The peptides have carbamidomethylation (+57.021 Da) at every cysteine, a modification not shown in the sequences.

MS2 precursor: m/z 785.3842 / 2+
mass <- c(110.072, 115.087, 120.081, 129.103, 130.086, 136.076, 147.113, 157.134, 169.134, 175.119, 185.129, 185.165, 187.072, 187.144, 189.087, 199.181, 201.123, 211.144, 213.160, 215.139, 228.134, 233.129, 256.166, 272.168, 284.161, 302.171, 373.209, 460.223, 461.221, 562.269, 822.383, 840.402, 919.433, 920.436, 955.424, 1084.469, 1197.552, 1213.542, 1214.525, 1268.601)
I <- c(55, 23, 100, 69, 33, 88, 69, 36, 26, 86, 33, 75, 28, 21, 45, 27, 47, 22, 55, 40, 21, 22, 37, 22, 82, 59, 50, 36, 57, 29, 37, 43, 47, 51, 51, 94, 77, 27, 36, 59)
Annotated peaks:
mz,ion
175.119,y1 +R
840.402,y6
955.424,y7 +D
1084.469,y8 +E
1197.552,y9 +I
1268.601,y10 +A
189.087,b2 +TS
302.171,b3 +L
373.209,b4 +A
562.269,y4-NH3
822.383,y6-H2O
284.161,b3-H2O
157.134,LA-CO internal
185.129,LA internal
201.123,SL internal
120.081,Imm-F
Hits:
#1 TSLAIEDNFEQFR (very high, 99%)
Modifications: none | Chemical formula: C69H104N18O24 | Calculated mass: 1568.7471 Da | Precursor mass error: +4.3 ppm | Explained intensity: 48% | Backbone bonds with an ion: 7 of 12 | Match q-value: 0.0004 | Protein match: Protein containing ALS2cr12 (ALS2CR12) signature (ddn-1, Q95Q93) | Taxon: Caenorhabditis elegans | Neutral mass: 1568.754 Da | Order not shown by the fragments: T1-S2, N8-F12

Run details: Organisms in this study: Caenorhabditis elegans and Homo sapiens. Protease for the digest: trypsin. Acquisition: HCD on Q Exactive HF.